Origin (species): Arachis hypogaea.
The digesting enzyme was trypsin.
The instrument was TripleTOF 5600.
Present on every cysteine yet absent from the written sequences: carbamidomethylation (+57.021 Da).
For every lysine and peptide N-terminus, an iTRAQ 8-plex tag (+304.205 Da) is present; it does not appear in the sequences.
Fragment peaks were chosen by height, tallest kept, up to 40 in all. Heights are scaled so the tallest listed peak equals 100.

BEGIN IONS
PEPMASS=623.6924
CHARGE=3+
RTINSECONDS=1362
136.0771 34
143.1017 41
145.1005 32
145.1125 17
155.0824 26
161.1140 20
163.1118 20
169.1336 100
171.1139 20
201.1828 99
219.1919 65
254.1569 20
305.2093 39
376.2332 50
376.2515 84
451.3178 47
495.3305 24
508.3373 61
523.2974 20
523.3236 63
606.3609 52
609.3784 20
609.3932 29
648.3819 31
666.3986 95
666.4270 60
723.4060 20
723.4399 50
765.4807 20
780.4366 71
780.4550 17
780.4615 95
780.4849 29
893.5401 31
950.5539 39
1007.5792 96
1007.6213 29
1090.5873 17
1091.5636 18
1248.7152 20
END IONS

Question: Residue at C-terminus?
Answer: Lysine [K].

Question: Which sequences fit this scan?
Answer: AFTVGIGGPVGTGK
Conf.: 99%

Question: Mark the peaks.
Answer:
* 1007.5792 = b8
* 666.3986 = y4
* 376.2515 = b1
* 523.3236 = b2
* 508.3373 = y2
* 606.3609 = b3-H2O
* 723.4399 = b4
* 451.3178 = y1
* 950.5539 = b7
* 893.5401 = b6
* 609.3932 = y3
* 155.0824 = internal GP
* 495.3305 = a2
* 171.1139 = internal GI
* 765.4807 = y5
* 780.4550 = b5

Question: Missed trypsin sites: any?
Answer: No, none.

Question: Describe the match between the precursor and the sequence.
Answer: We calculate m/z 623.7066, so the error is -22.8 ppm.

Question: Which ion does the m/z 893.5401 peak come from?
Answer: The ion b6 accounts for m/z 893.5401: the first 6 residues (AFTVGI), charge 1+.